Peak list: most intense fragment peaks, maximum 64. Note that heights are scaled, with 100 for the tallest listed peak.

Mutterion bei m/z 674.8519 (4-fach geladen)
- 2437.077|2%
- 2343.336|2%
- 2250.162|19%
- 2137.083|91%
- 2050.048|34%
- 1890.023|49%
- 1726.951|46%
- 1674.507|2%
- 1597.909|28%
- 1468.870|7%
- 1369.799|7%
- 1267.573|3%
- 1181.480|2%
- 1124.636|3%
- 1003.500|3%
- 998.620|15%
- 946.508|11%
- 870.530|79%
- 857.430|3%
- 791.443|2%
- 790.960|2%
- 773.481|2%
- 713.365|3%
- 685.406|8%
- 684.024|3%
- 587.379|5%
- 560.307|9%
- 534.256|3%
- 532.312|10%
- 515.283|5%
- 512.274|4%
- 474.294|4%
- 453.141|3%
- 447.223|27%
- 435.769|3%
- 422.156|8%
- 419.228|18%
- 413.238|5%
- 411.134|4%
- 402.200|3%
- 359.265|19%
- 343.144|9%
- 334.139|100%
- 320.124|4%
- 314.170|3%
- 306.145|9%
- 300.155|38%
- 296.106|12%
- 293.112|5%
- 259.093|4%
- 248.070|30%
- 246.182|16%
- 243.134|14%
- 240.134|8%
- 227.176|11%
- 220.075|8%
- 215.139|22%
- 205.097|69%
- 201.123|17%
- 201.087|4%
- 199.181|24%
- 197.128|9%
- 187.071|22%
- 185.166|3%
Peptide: FGEILSC[Carbamidomethyl]YEEVNEKKPSVIDIVK
Conf.: very strong, 99%
Modified residues: carbamidomethylation on C7
Calculated mass: 2695.3779 Da
Precursor mass error: +0.2 ppm
Backbone bonds with an ion: 17 of 22
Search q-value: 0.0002
Organism: Nitrososphaera viennensis
Peaks accounted for:
187.071	internal-GE
199.181	internal-IL-CO
201.123	internal-LS
205.097	b2+
215.139	internal-EI-CO
220.075	internal-SC[Carbamidomethyl]-CO
227.176	internal-IL
243.134	internal-EI
246.182	y2+
248.070	internal-SC[Carbamidomethyl]
259.093	internal-EE
293.112	internal-YE
300.155	internal-GEI
306.145	a3+
334.139	b3+
359.265	y3+
411.134	internal-SC[Carbamidomethyl]Y
413.238	internal-GEIL
419.228	a4+
422.156	internal-YEE
435.769	y8++
447.223	b4+
453.141	internal-C[Carbamidomethyl]YE
474.294	y4+
512.274	internal-PSVID
532.312	a5+
560.307	b5+
587.379	y5+
684.024	y17+++
685.406	y12++
773.481	y7+
870.530	y8+
998.620	y9+
1369.799	y12+
1468.870	y13+
1597.909	y14+
1726.951	y15+
1890.023	y16+
2050.048	y17+
2137.083	y18+
2250.162	y19+

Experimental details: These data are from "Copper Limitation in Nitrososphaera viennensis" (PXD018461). Sample species: Nitrososphaera viennensis EN76. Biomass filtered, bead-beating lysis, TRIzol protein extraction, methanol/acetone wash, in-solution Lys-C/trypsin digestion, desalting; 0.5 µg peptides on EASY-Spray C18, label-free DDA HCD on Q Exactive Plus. Sample details: strain: EN76; material: cells; treatment: copper limitation (TETA chelator); time: 13 days; extract: TRIzol protein extract. Protease: trypsin. Note that the instrument was Q Exactive Plus. Where isotope peaks gave a fragment's charge, it was converted to its singly charged m/z.